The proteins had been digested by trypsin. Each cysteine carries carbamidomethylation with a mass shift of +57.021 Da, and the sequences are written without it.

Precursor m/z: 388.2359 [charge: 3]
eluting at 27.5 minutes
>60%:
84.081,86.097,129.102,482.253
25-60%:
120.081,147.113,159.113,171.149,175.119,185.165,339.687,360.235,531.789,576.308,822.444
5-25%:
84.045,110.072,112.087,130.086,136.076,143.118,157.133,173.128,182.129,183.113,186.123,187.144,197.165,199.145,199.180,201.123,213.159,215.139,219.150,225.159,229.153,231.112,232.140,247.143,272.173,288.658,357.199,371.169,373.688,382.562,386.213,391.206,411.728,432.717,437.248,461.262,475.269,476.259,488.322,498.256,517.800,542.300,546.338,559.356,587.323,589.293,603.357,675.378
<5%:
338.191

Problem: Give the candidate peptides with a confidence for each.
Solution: KLVFVTDKGR
Probability correct: 0.99
Runners-up: none close

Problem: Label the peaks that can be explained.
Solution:
84.081,imm. K-17
86.097,imm. L/I
120.081,imm. F
576.308,y5
175.119,y1
360.235,y3
822.444,y7
461.262,y8^2
675.378,y6
411.728,y7^2
382.562,precursor-17^3
517.800,y9^2
232.140,y2
288.658,y5^2
488.322,b4
225.159,b2-17
112.087,imm. R-17
338.191,y6^2